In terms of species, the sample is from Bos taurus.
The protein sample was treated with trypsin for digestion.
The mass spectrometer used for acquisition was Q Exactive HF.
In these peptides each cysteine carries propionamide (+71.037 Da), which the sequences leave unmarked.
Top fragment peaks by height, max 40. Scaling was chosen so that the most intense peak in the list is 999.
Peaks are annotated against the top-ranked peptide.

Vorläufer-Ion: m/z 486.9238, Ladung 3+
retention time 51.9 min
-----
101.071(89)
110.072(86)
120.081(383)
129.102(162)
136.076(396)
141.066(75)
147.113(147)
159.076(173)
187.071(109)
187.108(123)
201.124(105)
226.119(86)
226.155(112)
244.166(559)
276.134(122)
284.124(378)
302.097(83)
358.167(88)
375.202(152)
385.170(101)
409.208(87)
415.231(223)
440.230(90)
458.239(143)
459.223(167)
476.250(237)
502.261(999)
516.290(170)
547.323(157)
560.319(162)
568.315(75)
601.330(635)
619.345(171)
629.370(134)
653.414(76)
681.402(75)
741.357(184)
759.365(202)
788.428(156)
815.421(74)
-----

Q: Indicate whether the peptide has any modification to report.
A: None.

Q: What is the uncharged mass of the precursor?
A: Using (m/z − 1.00728) × 3, the mass is 1457.750 Da.

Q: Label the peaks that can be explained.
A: 147.113: y1, 244.166: y2, 415.231: y4, 502.261: y5, 601.330: y6, 815.421: y8, 276.134: b2, 375.202: b3, 476.250: b4, 759.365: b7, 129.102: y1-H2O, 226.155: y2-H2O, 458.239: b4-H2O, 459.223: b4-NH3, 741.357: b7-H2O, 101.071: a1, 159.076: int AD-CO, 187.071: int AD, 187.108: int VS, 201.124: int VT, 284.124: int PAD, 385.170: int TPAD, 120.081: immonium F

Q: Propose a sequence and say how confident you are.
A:
1. QFVTPADVVSGNPK - 99%

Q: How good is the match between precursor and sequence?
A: The deviation from the calculated m/z of 486.9244 is -1.3 ppm.

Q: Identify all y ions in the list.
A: y1, y2, y4, y5, y6 and y8.

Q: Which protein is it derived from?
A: Plastin-1 (PLS1, A6H742), residues 350 to 363 (shared; other genes: 1).